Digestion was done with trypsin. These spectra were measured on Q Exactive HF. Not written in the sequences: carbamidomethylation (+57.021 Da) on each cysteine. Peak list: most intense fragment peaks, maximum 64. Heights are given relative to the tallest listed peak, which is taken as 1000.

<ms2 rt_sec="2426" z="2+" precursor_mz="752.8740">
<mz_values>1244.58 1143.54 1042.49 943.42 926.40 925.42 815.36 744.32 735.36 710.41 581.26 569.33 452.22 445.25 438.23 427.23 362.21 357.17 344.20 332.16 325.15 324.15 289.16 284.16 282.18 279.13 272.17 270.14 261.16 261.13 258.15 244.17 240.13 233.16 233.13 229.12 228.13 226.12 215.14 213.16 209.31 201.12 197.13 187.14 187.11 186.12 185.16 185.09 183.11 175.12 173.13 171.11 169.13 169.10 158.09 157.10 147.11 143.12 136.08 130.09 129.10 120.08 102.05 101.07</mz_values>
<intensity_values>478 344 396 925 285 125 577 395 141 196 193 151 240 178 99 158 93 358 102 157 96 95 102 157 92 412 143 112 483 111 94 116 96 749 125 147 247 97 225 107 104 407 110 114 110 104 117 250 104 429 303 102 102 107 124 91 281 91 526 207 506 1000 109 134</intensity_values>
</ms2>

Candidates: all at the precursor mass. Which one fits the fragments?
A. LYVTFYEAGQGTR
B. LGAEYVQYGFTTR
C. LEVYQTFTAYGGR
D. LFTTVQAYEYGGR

LFTTVQAYEYGGR, option D.

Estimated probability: 99%
Peaks accounted for: 175.12 -> y1 +R | 289.16 -> y3 +GG | 452.22 -> y4 +Y | 581.26 -> y5 +E | 744.32 -> y6 +Y | 815.36 -> y7 +A | 943.42 -> y8 +Q | 1042.49 -> y9 +V | 1143.54 -> y10 +T | 1244.58 -> y11 +T | 261.16 -> b2 +LF | 362.21 -> b3 +T | 158.09 -> y1-17 | 925.42 -> y8-18 | 926.40 -> y8-17 | 344.20 -> b3-18 | 445.25 -> b4-18 | 233.16 -> a2 | 173.13 -> int TV-28 | 183.11 -> int TV-18 | 201.12 -> int TV | 228.13 -> int VQ | 101.07 -> imm Q | 102.05 -> imm E | 120.08 -> imm F | 136.08 -> imm Y